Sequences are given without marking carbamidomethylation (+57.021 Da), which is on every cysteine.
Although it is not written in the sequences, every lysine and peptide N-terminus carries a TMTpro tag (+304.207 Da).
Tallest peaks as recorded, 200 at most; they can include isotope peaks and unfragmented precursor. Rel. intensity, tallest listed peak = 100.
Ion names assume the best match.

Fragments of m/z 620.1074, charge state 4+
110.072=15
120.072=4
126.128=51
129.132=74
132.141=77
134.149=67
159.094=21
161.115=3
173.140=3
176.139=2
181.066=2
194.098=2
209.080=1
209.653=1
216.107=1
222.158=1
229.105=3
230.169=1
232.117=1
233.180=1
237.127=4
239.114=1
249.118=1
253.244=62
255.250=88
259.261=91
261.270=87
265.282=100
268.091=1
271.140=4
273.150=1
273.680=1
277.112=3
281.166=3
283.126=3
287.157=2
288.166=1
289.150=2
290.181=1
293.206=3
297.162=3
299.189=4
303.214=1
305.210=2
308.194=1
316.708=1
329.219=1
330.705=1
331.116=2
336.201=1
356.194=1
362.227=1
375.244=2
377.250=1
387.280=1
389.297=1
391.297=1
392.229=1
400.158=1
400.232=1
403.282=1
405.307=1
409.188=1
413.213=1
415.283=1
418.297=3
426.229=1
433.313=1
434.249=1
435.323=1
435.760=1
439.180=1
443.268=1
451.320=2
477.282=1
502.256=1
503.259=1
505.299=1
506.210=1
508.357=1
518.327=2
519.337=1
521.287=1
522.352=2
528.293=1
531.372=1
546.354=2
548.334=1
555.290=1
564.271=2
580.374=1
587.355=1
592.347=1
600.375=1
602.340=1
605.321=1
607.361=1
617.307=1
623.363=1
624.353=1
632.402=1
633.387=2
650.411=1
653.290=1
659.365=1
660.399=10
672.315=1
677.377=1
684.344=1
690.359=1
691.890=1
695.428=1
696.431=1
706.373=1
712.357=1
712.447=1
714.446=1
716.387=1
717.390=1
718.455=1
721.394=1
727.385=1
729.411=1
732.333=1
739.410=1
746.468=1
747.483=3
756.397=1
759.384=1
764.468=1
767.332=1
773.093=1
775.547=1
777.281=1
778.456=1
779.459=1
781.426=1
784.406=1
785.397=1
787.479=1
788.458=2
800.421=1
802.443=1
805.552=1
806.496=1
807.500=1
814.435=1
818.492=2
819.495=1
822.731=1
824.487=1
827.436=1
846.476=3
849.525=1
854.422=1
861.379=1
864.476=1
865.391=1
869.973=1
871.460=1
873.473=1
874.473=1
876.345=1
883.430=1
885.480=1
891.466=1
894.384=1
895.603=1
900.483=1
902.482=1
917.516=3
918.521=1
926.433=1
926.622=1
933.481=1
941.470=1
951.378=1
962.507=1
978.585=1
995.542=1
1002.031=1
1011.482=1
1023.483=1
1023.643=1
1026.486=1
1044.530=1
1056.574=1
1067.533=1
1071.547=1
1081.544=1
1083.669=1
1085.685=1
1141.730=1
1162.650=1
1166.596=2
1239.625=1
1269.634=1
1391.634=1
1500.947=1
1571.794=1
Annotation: 451.320 is y1 | 522.352 is y2 | 650.411 is y3 | 418.297 is b1 | 546.354 is b2 | 660.399 is b3 | 846.476 is b4 | 917.516 is b5 | 633.387 is y3-NH3 | 900.483 is b5-NH3 | 1166.596 is b7-NH3 | 632.402 is a3 | 110.072 is H immonium | 159.094 is W immonium | 126.128 is reporter | 129.132 is reporter | 132.141 is reporter | 134.149 is reporter | 918.521 is b5 iso1
Suggested sequence: LQNWAHEKDPQAK
Estimated confidence: fairly confident, 90%
Modified residues: only the fixed ones | Error: -0.1 ppm | Intensity explained: 37% | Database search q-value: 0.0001 | Neutral mass: 2476.400 Da | Stretches of unproven order: H6-P10

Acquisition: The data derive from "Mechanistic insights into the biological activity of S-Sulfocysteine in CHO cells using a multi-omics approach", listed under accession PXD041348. Sample: Cricetulus griseus. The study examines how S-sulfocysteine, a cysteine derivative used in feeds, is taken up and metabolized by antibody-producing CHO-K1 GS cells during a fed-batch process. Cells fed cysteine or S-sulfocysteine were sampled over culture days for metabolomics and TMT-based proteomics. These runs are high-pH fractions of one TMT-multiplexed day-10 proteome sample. Sample details: run type: fraction series; strain: CHO-K1 GS; material: cells; extract: tryptic peptides, high pH reversed-phase fraction; fraction: fraction 3. The peptides come from proteins digested with trypsin. Instrument: timsTOF Pro.